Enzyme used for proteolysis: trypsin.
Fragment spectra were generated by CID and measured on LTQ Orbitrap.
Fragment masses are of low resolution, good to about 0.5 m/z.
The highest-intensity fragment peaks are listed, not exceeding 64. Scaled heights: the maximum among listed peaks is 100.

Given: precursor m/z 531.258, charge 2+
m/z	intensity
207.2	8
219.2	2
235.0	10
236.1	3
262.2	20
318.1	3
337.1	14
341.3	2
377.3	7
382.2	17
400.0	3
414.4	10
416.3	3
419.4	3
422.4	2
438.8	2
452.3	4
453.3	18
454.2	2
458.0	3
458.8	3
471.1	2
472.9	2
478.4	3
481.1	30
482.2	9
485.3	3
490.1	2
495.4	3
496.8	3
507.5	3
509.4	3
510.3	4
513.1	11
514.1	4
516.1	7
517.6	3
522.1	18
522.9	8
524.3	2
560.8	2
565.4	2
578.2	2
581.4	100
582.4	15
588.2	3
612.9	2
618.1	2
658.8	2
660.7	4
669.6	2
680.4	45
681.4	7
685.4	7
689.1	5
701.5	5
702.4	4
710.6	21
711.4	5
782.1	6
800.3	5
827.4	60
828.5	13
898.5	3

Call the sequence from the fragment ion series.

Precursor (2+) at m/z 531.258: neutral mass 1060.501 Da.

y ions: C-terminus first, starting mass water plus a proton (19.018):
y2 262.2: +243.2 = possibly D + K/Q, or E + N, or G + W, or R + S
y3 377.3: +115.1 = D
y4 524.3: +147.0 = F
y5 581.4: +57.1 = G
y6 680.4: +99.0 = V
y7 827.4: +147.0 = F
y8 898.5: +71.1 = A
Final y -> MH+: 163.0 = Y

b series | from N-terminus | start H+ (1.007):
b2 235.0: +234.0 = possibly A + Y, or F + S, or H + P, or M(+15.99) + S
b3 382.2: +147.2 = F
b4 481.1: +98.9 = V
b6 685.4: +204.3 = possibly F + G, or G + M(+15.99)
b7 800.3: +114.9 = D
Between the last b ion and the whole peptide (MH+ - H2O): 243.2 = possibly D + K/Q, or E + N, or G + W, or R + S

These singly charged ions give only part of the sequence: YAFVGFD<243.2>.

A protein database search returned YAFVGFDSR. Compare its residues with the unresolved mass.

243.2 = SR (calculated 243.133)
Peptide mass: 1060.498 Da (calculated).

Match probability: 0.99
Fragment assignments:
207.2,a2
235.0,b2
262.2,y2
377.3,y3
382.2,b3
414.4,y7(2+)
453.3,a4
481.1,b4
482.2,b4+i
522.1,precursor-H2O(2+)
524.3,y4
581.4,y5
582.4,y5+i
680.4,y6
681.4,y6+i
685.4,b6
800.3,b7
827.4,y7
828.5,y7+i
898.5,y8